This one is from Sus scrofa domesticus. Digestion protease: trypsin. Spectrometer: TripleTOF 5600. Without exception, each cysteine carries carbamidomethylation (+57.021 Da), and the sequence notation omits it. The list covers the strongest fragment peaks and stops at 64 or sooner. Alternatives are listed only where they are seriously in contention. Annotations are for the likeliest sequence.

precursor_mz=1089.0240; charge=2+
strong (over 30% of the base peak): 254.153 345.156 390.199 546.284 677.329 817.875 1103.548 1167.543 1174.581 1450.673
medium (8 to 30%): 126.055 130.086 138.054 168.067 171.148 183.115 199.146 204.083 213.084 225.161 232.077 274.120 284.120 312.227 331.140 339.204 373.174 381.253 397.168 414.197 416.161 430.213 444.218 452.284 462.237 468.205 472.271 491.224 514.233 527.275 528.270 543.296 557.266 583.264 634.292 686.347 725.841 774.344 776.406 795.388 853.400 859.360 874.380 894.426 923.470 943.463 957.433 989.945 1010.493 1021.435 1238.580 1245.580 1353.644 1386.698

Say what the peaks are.
390.199 is y3; 546.284 is y5; 677.329 is y6; 776.406 is y7; 923.470 is y8; 1167.543 is y10; 1238.580 is y11; 1353.644 is y12; 1450.673 is y13; 725.841 is y13 2+; 817.875 is y15 2+; 853.400 is y16 2+; 989.945 is y18 2+; 199.146 is b2; 312.227 is b3; 543.296 is b5; 1010.493 is b10; 130.086 is y1-NH3; 373.174 is y3-NH3; 528.270 is y5-H2O; 171.148 is a2; 232.077 is int CA; 274.120 is int IC; 416.161 is int CAPS

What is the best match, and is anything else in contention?
VVICAPSPDAPM[+15.9949]FVMGVNEK - near certain, 99%

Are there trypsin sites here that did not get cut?
No missed sites.

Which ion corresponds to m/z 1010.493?
m/z 1010.493 is identified as b10, representing the first 10 residues (VVICAPSPDA), charge 1+.

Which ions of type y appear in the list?
y3, y5, y6, y7, y8, y10, y11, y12, y13, y15, y16 and y18.

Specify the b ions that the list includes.
b2, b3, b5 and b10.